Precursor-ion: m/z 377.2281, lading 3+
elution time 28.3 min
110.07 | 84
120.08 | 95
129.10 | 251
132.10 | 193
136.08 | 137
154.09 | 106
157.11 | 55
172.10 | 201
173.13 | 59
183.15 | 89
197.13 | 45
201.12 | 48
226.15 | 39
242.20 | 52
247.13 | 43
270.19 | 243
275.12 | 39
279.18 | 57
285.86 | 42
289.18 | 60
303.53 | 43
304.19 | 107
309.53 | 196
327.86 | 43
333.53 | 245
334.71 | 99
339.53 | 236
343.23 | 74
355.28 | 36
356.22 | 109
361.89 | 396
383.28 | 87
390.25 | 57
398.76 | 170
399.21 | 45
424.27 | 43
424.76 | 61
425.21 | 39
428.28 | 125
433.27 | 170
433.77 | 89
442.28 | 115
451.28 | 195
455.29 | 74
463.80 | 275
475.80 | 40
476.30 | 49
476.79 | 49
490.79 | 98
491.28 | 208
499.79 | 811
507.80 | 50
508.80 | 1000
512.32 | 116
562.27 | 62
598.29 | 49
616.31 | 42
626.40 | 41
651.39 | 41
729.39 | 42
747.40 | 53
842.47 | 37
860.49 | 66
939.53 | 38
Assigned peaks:
132.10 y1
242.20 a2
247.13 y2
270.19 b2
334.71 b5(2+)
355.28 a3
356.22 int(LIE)
383.28 b3
390.25 b6-NH3(2+)
398.76 b6(2+)
433.27 b7-H2O(2+)
433.77 b7-NH3(2+)
442.28 b7(2+)
490.79 b8-H2O(2+)
491.28 b8-NH3(2+)
499.79 b8(2+)
512.32 b4
651.39 b5-NH3
729.39 y6-H2O
747.40 y6
842.47 y7-H2O
860.49 y7
Candidate: RLIERKSDL 99%
Chemical formula: C48H88N16O15; Error: +0.9 ppm; Backbone bonds with an ion: 7 of 8; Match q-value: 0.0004; Species: Homo sapiens; Residues the ladder does not order: R1-L2

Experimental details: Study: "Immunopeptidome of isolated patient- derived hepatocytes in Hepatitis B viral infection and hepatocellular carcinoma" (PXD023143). Sample: Homo sapiens. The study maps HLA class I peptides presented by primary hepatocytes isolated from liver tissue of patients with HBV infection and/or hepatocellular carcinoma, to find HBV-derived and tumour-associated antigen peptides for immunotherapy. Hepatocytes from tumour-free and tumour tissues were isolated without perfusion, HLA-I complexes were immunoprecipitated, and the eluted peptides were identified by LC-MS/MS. Conditions of this sample: extract: HLA-I bound peptides (immunoprecipitation). Which protease was used? None; the peptides were measured undigested. Which instrument and fragmentation? Orbitrap Fusion Lumos and HCD.